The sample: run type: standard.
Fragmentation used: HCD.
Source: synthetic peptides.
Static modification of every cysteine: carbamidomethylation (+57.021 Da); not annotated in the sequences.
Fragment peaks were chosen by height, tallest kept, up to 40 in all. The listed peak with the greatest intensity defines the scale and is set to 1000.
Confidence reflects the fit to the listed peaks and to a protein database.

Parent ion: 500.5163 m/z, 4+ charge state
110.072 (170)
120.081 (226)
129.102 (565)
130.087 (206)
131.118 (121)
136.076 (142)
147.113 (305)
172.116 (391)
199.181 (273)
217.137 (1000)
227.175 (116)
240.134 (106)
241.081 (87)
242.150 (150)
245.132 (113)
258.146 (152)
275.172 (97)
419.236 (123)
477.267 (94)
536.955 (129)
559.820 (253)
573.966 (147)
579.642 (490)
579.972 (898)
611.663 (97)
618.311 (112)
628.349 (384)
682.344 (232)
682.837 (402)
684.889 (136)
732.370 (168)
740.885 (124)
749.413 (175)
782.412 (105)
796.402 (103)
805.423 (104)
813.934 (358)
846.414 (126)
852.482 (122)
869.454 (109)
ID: MLQEEIHAFRQLEVQK (99%)
Modified residues: none
Elemental formula: C88H143N25O26S
Intensity explained: 51%
Cleavages seen: 8 of 15
Stretches of unproven order: M1-L2, A8-V14
Marked peaks:
110.072 (170) = imm(H)
120.081 (226) = imm(F)
129.102 (565) = y1-H2O
130.087 (206) = y1-NH3
131.118 (121) = ?
136.076 (142) = ?
147.113 (305) = y1
172.116 (391) = ?
199.181 (273) = ?
217.137 (1000) = a2
227.175 (116) = ?
240.134 (106) = ?
241.081 (87) = ?
242.150 (150) = int(LQ)
245.132 (113) = b2
258.146 (152) = y2-NH3
275.172 (97) = y2
419.236 (123) = y10^3+
477.267 (94) = ?
536.955 (129) = ?
559.820 (253) = y9^2+
573.966 (147) = ?
579.642 (490) = ?
579.972 (898) = ?
611.663 (97) = ?
618.311 (112) = b15^3+
628.349 (384) = y10^2+
682.344 (232) = ?
682.837 (402) = ?
684.889 (136) = y11^2+
732.370 (168) = ?
740.885 (124) = ?
749.413 (175) = y12^2+
782.412 (105) = ?
796.402 (103) = ?
805.423 (104) = y13-NH3^2+
813.934 (358) = y13^2+
846.414 (126) = ?
852.482 (122) = ?
869.454 (109) = y14-NH3^2+